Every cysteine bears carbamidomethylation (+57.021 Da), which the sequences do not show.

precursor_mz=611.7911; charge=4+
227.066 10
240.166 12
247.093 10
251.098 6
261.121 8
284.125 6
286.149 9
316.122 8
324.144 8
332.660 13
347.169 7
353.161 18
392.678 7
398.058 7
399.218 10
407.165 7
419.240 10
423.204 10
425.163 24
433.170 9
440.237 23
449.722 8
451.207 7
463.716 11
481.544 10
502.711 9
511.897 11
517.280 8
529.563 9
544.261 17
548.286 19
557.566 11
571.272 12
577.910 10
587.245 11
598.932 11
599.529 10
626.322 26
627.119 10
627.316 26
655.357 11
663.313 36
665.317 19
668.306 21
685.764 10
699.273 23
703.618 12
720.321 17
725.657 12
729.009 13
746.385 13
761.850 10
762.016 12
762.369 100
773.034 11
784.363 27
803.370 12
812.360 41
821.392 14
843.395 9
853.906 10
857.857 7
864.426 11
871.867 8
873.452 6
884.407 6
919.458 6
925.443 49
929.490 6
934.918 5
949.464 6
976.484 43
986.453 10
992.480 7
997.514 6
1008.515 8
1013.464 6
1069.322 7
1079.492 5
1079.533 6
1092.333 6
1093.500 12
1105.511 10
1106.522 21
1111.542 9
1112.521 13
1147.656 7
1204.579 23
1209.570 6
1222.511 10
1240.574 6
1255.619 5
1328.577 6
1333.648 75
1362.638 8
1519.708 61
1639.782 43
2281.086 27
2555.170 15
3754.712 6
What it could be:
- YPGDHELLWEVEGVGHWHQR | firm, 99%
PTMs: none
Formula: C112H154N32O31
Theoretical neutral mass: 2443.1458 Da
Precursor error: -4.3 ppm
Matched intensity: 37%
Backbone bonds with an ion: 13 of 19
From protein: Soluble lamin-associated protein of 75 kDa (Fam169a, Q5XG69)
Protein positions: 232-251
Neutral mass: 2443.135 Da
Residues whose order the peaks leave open: G3-D4, H5-E6, V14-H16, H18-R20
Fragment assignments: 440.237 -> y3+, 626.322 -> y4+, 919.458 -> y7+, 976.484 -> y8+, 1105.511 -> y9+, 1204.579 -> y10+, 1333.648 -> y11+, 1519.708 -> y12+, 873.452 -> y14++, 2281.086 -> y19+, 261.121 -> b2+, 433.170 -> b4+, 699.273 -> b6+, 812.360 -> b7+, 925.443 -> b8+, 1111.542 -> b9+, 1240.574 -> b10+, 286.149 -> y2-NH3+, 423.204 -> y3-NH3+, 803.370 -> y6-NH3+, 544.261 -> y9-H2O++, 864.426 -> y14-H2O++, 1093.500 -> b9-H2O+, 784.363 -> a7+, 407.165 -> int(PGDH)

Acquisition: The sample originates from Mus musculus. Sample conditions: material: sperm from caudal epididymis; time: 8 weeks old; multiplexed genotypes: Tmem232 knockout and wild type. The digest was prepared with trypsin. The peptides were measured on timsTOF Pro. Where isotope peaks gave a fragment's charge, it was converted to its singly charged m/z.